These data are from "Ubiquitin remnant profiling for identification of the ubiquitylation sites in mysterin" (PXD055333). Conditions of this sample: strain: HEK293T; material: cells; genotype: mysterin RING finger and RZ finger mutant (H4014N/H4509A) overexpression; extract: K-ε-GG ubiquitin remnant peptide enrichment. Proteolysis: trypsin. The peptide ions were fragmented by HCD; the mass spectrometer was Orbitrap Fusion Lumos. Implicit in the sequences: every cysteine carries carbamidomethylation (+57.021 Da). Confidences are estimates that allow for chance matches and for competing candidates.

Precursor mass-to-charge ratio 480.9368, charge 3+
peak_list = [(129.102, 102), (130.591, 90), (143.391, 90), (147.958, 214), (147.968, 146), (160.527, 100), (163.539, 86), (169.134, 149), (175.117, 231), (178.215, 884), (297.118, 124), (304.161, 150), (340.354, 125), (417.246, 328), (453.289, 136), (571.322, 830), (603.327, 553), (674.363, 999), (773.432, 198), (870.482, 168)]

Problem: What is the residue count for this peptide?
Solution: It has 12 residues.

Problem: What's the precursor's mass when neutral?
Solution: 1439.789 Da. Working: subtract the proton mass 1.00728 from the m/z, then multiply by 3.

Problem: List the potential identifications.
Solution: K(gg)SGALPVAWLER (firm)

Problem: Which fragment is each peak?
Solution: y1 (175.117), y2 (304.161), y3 (417.246), y4 (603.327), y5 (674.363), y6 (773.432), y7 (870.482), b5 (571.322)

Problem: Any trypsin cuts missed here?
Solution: Count: 0.

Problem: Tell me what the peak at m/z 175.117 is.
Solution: m/z 175.117, ion y1, the last residue (R), charge 1+.